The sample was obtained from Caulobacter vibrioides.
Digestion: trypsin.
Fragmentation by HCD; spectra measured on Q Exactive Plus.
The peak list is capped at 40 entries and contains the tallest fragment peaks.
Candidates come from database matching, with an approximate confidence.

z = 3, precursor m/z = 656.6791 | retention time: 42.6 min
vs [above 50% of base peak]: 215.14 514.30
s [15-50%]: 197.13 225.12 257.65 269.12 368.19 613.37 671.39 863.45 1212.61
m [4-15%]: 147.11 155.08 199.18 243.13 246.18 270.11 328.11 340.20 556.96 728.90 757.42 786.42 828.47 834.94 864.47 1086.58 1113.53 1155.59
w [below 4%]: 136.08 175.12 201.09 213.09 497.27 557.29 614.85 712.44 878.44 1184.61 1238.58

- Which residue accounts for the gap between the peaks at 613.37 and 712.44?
  Taking the difference yields 99.07, in agreement with valine (V), residue mass 99.07.

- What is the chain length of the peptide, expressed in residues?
  Length: 18 residues.

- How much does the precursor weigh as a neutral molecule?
  The neutral mass is 1967.015 Da, from (m/z − 1.00728) × 3.

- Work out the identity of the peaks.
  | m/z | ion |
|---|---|
| 147.11 | y1 +K |
| 246.18 | y2 +V |
| 514.30 | y5 +PGN |
| 257.65 | y5^2 |
| 613.37 | y6 +V |
| 712.44 | y7 +V |
| 614.85 | y11^2 |
| 671.39 | y12^2 +I |
| 728.90 | y13^2 +D |
| 786.42 | y14^2 +D |
| 834.94 | y15^2 +P |
| 556.96 | y15^3 |
| 863.45 | y16^2 +G |
| 243.13 | b2 +EL |
| 497.27 | y5-NH3 |
| 225.12 | b2-H2O |
| 878.44 | b8-H2O |
| 1238.58 | b11-H2O |
| 215.14 | a2 |
| 155.08 | GP internal |
| 197.13 | VP internal |
| 213.09 | PD internal |
| 269.12 | PGN internal |
| 270.11 | GPD internal |
| 328.11 | PDD internal |
| 368.19 | VPGN internal |

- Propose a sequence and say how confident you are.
  - ELGPDDIRVTC(+57.02)VVPGNVK (confidence 0.99)